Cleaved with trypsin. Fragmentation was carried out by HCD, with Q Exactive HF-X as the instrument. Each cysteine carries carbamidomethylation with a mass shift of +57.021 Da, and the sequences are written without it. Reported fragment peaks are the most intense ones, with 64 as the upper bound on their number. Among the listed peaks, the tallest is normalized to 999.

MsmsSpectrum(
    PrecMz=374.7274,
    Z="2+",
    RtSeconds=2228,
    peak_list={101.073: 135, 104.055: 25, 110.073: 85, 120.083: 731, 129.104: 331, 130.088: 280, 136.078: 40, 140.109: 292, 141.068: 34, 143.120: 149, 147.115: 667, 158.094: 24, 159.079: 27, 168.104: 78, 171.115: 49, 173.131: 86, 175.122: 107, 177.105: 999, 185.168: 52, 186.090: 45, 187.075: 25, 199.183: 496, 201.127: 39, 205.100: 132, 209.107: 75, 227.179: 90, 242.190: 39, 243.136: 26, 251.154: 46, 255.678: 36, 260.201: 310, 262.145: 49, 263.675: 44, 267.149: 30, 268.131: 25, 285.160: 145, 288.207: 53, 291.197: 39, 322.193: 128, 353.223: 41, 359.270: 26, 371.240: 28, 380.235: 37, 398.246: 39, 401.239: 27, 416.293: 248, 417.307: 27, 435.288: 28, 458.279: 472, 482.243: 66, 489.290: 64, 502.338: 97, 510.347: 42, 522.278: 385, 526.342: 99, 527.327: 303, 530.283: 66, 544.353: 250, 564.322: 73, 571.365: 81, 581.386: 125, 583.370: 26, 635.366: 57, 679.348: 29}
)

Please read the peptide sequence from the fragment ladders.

The 2+ precursor at m/z 374.7274 corresponds to a neutral mass of 747.440 Da.

From a start of water plus a proton (19.018), the y ions read from the C-terminal end:
y1 147.115: +128.097 = K
y2 260.201: +113.086 = L/I
y3 359.270: +99.069 = V
y4 416.293: +57.023 = G
y5 544.353: +128.060 = Q
From the end of the y ladder to the whole peptide (MH+): 204.09 = a gap that may be F + G (this step gives no order)

Putting the steps together: [gap 204.09]QGVLK. This is not a full sequence. L stands for leucine or isoleucine, which have the same mass.

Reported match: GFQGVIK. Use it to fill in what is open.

204.09 Da is GF, whose residues add up to 204.090.
Calculated mass 747.428 Da; observed 747.440 Da.

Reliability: firm
Ion assignments: {"177.105": "a2", "120.083": "imm(F)", "147.115": "y1", "129.104": "y1-H2O", "260.201": "y2", "527.327": "y5-NH3", "130.088": "y1-NH3", "544.353": "y5", "416.293": "y4", "285.160": "internal QGV", "101.073": "imm(Q)", "205.100": "b2", "186.090": "internal QG", "242.190": "y2-H2O", "398.246": "internal QGVI", "359.270": "y3", "158.094": "internal QG-CO"}